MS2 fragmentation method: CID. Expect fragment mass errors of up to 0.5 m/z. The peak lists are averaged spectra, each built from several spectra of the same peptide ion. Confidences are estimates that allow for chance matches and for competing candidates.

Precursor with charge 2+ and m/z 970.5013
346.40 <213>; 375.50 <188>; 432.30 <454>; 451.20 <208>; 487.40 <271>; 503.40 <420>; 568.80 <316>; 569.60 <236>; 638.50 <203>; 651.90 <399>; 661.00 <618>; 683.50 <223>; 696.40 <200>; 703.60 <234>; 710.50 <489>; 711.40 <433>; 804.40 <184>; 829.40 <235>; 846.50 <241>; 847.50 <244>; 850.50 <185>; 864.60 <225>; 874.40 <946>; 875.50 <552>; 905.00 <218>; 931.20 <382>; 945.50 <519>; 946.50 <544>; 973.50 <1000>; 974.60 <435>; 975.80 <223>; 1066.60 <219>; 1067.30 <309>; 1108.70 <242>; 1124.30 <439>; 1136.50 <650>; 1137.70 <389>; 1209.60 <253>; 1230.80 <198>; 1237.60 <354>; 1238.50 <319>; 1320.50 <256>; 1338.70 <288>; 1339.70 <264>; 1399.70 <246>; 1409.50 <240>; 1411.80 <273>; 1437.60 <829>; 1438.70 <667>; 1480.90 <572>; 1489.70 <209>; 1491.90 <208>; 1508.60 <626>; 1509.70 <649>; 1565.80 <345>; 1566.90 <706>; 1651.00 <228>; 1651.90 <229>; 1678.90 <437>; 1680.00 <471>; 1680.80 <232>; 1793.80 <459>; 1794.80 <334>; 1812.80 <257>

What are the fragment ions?
| m/z | ion |
|---|---|
| 375.50 | y3 |
| 432.30 | y4 |
| 503.40 | y5 |
| 703.60 | y7 |
| 804.40 | y8 |
| 1066.60 | y10 |
| 1489.70 | y13 |
| 451.20 | b3 |
| 874.40 | b6 |
| 973.50 | b7 |
| 1136.50 | b8 |
| 568.80 | b8++ |
| 1237.60 | b9 |
| 1338.70 | b10 |
| 1437.60 | b11 |
| 1508.60 | b12 |
| 1565.80 | b13 |
| 1678.90 | b14 |
| 1793.80 | b15 |
| 1320.50 | b10-H2O |
| 683.50 | a5 |
| 846.50 | a6 |
| 945.50 | a7 |
| 1209.60 | a9 |
| 875.50 | b6 iso1 |
| 974.60 | b7 iso1 |
| 1137.70 | b8 iso1 |
| 1238.50 | b9 iso1 |
| 1339.70 | b10 iso1 |
| 1438.70 | b11 iso1 |
| 1509.70 | b12 iso1 |
| 1680.00 | b14 iso1 |
| 1794.80 | b15 iso1 |

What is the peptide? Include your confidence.
RFFPYYVYTTVAGIDK
Confidence: 0.99
Could also be: none close